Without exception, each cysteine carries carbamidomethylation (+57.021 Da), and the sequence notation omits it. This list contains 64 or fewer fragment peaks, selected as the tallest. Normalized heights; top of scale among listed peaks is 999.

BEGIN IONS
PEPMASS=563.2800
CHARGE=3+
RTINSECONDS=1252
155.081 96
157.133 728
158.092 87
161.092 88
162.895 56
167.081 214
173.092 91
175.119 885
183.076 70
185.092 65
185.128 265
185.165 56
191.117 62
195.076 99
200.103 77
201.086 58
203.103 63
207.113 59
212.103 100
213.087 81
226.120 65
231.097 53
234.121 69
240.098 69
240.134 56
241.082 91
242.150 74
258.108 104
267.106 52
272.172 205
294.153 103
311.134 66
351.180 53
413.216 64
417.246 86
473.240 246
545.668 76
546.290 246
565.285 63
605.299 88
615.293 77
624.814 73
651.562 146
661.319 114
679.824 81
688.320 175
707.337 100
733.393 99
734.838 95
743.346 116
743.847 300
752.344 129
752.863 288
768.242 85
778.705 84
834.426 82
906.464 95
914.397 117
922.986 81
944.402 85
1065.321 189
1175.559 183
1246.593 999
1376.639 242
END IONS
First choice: ALQEATEQRDELER [firm, 99%]
Modifications: none
Monoisotopic mass: 1686.8173 Da
Mass error: +0.5 ppm
Explained intensity: 59%
Bonds covered: 9 of 13
Residues whose order the peaks leave open: A1-L2, T6-E7, Q8-R9, L12-E13
Fragment annotation: internal AT-H2O = 155.081, a2 = 157.133, y1-NH3 = 158.092, internal AT = 173.092, y1 = 175.119, internal EA-H2O = 183.076, b2 = 185.128, internal EA = 201.086, internal TE-CO = 203.103, internal TE-H2O = 213.087, internal TE = 231.097, internal QE-H2O = 240.098, internal LQ = 242.150, internal QE = 258.108, y3 = 417.246, y7^2 = 473.240, y4 = 546.290, y10-NH3^2 = 615.293, y5 = 661.319, y11-NH3^2 = 679.824, y11^2 = 688.320, b7 = 743.346, y12-NH3^2 = 743.847, y12^2 = 752.344, y9 = 1175.559, y10 = 1246.593

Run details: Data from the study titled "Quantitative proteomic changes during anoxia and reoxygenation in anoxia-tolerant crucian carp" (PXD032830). Sample details: organism: Carassius carassius. Digestion protease: trypsin. Mass spectrometer used: Q Exactive.